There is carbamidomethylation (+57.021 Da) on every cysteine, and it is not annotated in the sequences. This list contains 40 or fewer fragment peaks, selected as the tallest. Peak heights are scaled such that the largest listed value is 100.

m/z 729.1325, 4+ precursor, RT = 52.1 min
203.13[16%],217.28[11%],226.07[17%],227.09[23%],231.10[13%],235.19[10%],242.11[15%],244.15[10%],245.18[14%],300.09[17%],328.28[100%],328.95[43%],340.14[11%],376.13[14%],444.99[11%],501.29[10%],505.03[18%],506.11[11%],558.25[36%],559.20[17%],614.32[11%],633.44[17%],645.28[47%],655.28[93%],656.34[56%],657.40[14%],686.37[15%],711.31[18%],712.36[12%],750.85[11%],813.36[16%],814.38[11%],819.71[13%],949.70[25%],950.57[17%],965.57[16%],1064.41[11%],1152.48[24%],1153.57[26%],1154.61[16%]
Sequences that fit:
* LADFSLQGPSPYDEIKPEISAPGVNIR [0.90]
Theoretical neutral mass: 2912.4920 Da
Share of listed intensity explained: 42%
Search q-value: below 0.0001
Observed mass: 2912.501 Da
Stretches of unproven order: L1-D3, F4-S10, P11-Y12, D13-K16, P17-I19, S20-A21, V24-R27
Identified fragments: b3 at 300.09 | y6^2 at 328.28 | y4 at 501.29 | y5 at 558.25 | y5+i at 559.20 | y17^3 at 633.44 | y6 at 655.28 | y8 at 813.36 | y15^2 at 819.71 | y17^2 at 949.70 | y11 at 1152.48

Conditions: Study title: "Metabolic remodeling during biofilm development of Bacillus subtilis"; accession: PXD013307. Biological source: Bacillus subtilis subsp. subtilis NCIB 3610 = ATCC 6051 = DSM 10. Conditions of this sample: strain: NCIB 3610; material: pellicle biofilm cells; time: 32 h. Protein cleavage by trypsin. Fragmentation: HCD. Fragment tolerance: 0.5 m/z.